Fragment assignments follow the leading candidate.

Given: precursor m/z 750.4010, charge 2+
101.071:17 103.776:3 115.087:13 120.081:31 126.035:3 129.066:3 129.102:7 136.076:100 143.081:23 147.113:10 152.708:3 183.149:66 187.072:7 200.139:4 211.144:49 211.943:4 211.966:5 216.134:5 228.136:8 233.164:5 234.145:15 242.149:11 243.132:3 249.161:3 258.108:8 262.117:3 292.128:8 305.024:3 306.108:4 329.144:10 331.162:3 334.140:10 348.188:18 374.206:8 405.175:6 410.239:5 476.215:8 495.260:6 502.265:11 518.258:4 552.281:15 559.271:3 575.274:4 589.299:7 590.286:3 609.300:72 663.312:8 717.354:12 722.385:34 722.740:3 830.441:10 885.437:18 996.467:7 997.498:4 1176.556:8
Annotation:
| m/z | ion |
|---|---|
| 147.113 | y1 +K |
| 234.145 | y2 +S |
| 348.188 | y3 +N |
| 495.260 | y4 +F |
| 552.281 | y5 +G |
| 609.300 | y6 +G |
| 722.385 | y7 +L |
| 885.437 | y8 +Y |
| 1176.556 | y10 +YQ |
| 211.144 | b2 +IP |
| 129.102 | y1-H2O |
| 216.134 | y2-H2O |
| 331.162 | y3-NH3 |
| 996.467 | y9-NH3 |
| 183.149 | a2 |
| 228.136 | internal-LGG |
| 262.117 | internal-FN |
| 292.128 | internal-YQ |
| 374.206 | internal-PLY |
| 502.265 | internal-PLYQ |
| 101.071 | imm Q |
| 120.081 | imm F |
| 136.076 | imm Y |
Rank 1: IPLYQYLGGFNSK (prob. 99%)
Modified residues: none
Error: +3.6 ppm
Share of listed intensity explained: 72%
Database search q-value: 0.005
Species: Bacillus subtilis
Neutral mass: 1498.787 Da

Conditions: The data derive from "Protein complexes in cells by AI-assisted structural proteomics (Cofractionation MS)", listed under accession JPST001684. Sample source (organism): Bacillus subtilis subsp. subtilis str. 168. B. subtilis 168 cells crosslinked in cell with DSSO or untreated, lysed, native size-exclusion co-fractionation, trypsin digestion, C18 cleanup; label-free LC-MS/MS on Q Exactive HF with Ultimate 3000, 90 min gradient; MaxQuant peak lists. Conditions of this sample: strain: 168. Proteins were proteolysed with trypsin.